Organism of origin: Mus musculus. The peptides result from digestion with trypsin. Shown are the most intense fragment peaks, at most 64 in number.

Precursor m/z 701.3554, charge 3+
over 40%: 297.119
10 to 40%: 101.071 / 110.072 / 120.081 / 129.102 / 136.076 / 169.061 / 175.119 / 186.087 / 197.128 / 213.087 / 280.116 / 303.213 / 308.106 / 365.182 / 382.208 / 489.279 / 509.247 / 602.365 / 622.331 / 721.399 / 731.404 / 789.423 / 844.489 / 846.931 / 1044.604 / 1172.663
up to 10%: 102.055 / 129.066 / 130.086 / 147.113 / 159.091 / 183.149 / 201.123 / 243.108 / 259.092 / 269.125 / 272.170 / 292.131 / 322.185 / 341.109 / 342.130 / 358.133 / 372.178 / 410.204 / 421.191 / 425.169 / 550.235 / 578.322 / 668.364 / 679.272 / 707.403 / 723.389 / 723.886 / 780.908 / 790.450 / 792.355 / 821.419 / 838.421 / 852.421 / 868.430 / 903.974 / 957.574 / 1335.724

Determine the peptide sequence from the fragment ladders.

Precursor at m/z 701.3554 and 3+, hence neutral mass 2101.044 Da.

From a start of water plus a proton (19.018), the y ions read from the C-terminal end:
y1 175.119: +156.101 = R
y2 303.213: +128.094 = K
y ion 489.279: +186.066 = perhaps W, or A + D, or E + G (order unknown)
y ion 602.365: +113.086 = L/I
y ion 731.404: +129.039 = E
y ion 844.489: +113.085 = L/I
y ion 957.574: +113.085 = L/I
y ion 1044.604: +87.030 = S
y ion 1172.663: +128.059 = Q
y ion 1335.724: +163.061 = Y
From: last y ion; to: whole peptide (MH+); difference: 766.33 = residues left unassigned

Series: b; read from: N-terminus; start: a proton (1.007):
b ion 169.061: +168.054 = residues left unassigned
b ion 297.119: +128.058 = Q
b ion 410.204: +113.085 = L/I

Across the two ladders, b 410.204 to the complement of y 1335.724: 357.13 = residues left unassigned

Putting the steps together: [168.054]QL[357.13]YQSLLEL[186.066]KR. This is not a full sequence. I and L are not distinguished.

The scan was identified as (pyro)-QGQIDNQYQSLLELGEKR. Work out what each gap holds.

The gap of 168.054 is (pyro)-QG, calculated 168.053.
The gap of 357.13 is DNQ, calculated 357.128.
The gap of 186.066 is GE, calculated 186.064.
Calculated mass 2101.044 Da; observed 2101.044 Da.

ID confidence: almost certain
Fragment annotation: 175.119 y1, 303.213 y2, 489.279 y4, 602.365 y5, 731.404 y6, 844.489 y7, 957.574 y8, 1044.604 y9, 1172.663 y10, 1335.724 y11, 668.364 y11(2+), 789.423 y13(2+), 846.931 y14(2+), 169.061 b2, 297.119 b3, 410.204 b4, 578.322 y10-17(2+), 723.389 y12-18(2+), 723.886 y12-17(2+), 780.908 y13-17(2+), 838.421 y14-17(2+), 269.125 a3, 382.208 a4, 186.087 internal GQ, 201.123 internal SL, 243.108 internal NQ, 292.131 internal QY, 358.133 internal DNQ, 101.071 Q immonium, 102.055 E immonium, 136.076 Y immonium